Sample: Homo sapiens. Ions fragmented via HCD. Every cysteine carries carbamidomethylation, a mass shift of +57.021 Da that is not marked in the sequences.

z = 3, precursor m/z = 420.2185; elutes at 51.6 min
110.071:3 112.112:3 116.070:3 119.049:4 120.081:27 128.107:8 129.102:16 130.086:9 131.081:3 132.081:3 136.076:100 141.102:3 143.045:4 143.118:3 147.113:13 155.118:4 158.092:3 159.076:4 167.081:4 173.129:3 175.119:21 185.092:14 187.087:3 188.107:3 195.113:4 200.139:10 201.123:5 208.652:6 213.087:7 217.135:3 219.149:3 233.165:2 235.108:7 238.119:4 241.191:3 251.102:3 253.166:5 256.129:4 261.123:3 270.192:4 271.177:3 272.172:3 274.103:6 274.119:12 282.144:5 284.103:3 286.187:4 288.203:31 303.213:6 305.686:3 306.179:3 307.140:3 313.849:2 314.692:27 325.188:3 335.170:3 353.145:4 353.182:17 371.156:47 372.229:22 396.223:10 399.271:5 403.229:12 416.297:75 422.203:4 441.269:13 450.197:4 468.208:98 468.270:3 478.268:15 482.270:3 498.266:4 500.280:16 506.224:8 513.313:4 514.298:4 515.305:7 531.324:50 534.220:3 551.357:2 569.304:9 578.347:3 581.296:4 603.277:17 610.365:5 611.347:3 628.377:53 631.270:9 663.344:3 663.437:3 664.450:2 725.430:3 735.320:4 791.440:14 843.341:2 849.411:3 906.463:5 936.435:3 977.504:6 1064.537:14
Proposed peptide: PPSADYPDLRK
Probability: 0.99
Also possible: none found
From protein: Creatine kinase S-type, mitochondrial (CKMT2, P17540); Precursor neutral mass: 1257.634 Da; Residues whose order the peaks leave open: none
Assigned peaks: 129.102 (y1-H2O), 130.086 (y1-NH3), 131.081 (internal SA-CO), 136.076 (imm Y), 147.113 (y1), 159.076 (internal SA), 167.081 (internal PS-H2O), 185.092 (internal PS), 195.113 (b2), 200.139 (y3-NH3++), 208.652 (y3++), 213.087 (internal PD), 238.119 (internal PSA-H2O), 256.129 (internal PSA), 261.123 (internal YP), 270.192 (internal LR), 274.103 (internal SAD), 282.144 (b3), 286.187 (y2-NH3), 303.213 (y2), 305.686 (y5-H2O++), 306.179 (y5-NH3++), 314.692 (y5++), 325.188 (a4), 335.170 (b4-H2O), 353.182 (b4), 371.156 (internal PSAD), 396.223 (y6++), 399.271 (y3-NH3), 416.297 (y3), 450.197 (b5-H2O), 468.208 (b5), 482.270 (internal PDLR), 513.313 (y4-H2O), 514.298 (y4-NH3), 531.324 (y4), 534.220 (internal PSADY), 581.296 (y10++), 603.277 (a6), 610.365 (y5-H2O), 611.347 (y5-NH3), 628.377 (y5), 631.270 (b6), 791.440 (y6), 906.463 (y7), 977.504 (y8), 1064.537 (y9)